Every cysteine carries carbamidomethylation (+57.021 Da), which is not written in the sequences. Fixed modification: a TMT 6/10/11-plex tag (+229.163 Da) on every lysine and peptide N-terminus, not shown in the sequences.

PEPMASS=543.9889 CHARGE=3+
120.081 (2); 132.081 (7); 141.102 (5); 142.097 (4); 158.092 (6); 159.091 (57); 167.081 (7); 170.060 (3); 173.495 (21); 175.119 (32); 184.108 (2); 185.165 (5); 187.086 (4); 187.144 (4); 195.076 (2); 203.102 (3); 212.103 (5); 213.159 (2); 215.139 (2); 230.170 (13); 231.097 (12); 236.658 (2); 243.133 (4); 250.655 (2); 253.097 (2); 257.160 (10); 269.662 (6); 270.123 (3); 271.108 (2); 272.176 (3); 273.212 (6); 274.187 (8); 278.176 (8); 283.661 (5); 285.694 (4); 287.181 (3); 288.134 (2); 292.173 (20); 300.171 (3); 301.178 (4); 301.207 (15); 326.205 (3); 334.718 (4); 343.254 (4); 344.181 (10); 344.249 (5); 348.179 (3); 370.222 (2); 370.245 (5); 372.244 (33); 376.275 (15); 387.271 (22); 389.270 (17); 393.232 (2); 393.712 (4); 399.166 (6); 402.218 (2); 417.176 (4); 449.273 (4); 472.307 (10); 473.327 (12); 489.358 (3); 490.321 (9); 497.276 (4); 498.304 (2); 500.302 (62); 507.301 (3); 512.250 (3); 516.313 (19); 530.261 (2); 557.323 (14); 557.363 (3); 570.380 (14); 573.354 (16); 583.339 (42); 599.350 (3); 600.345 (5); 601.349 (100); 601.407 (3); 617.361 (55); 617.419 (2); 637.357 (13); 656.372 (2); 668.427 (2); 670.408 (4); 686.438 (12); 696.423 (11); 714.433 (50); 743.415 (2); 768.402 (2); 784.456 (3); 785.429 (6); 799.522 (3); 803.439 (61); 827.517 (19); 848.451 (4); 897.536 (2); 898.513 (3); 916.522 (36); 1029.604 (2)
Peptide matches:
1) AAQTLLWTELVR	very high, 99%
Chemical formula: C72[13C]4H125N18[15N]O20
Theoretical neutral mass: 1628.9453 Da
Mass error: -0.3 ppm
Share of listed intensity explained: 75%
Bond coverage: 11 of 11
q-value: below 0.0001
Annotated peaks:
158.09	y1-NH3+
159.09	imm W
175.12	y1+
185.17	int LV-CO
187.14	int TL-CO
203.10	int TE-CO
213.16	int LV
215.14	int TL
230.17	intact tag
231.10	int TE
243.13	int EL
257.16	y2-NH3+
270.12	int WT-H2O
272.18	int LW-CO
273.21	a1+
274.19	y2+
288.13	int WT
300.17	int LW
301.21	b1+
344.18	int TEL
344.25	a2+
370.25	y3-NH3+
372.24	b2+
387.27	y3+
393.71	y6-NH3++
399.17	int WTE-H2O
417.18	int WTE
472.31	a3+
498.30	y4-H2O+
500.30	b3+
516.31	y4+
530.26	int LWTE
557.32	y9-NH3++
573.35	a4+
583.34	b4-H2O+
599.35	y5-H2O+
601.35	b4+
617.36	y5+
656.37	y11-H2O++
686.44	a5+
696.42	b5-H2O+
714.43	b5+
785.43	y6-H2O+
799.52	a6+
803.44	y6+
827.52	b6+
898.51	y7-H2O+
916.52	y7+
1029.60	y8+

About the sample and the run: Sample origin: Sus scrofa domesticus. Conditions of this sample: strain: Large White; material: myocardial tissue. Enzyme: trypsin. The peptide ions were fragmented by HCD; the mass spectrometer was Orbitrap Fusion.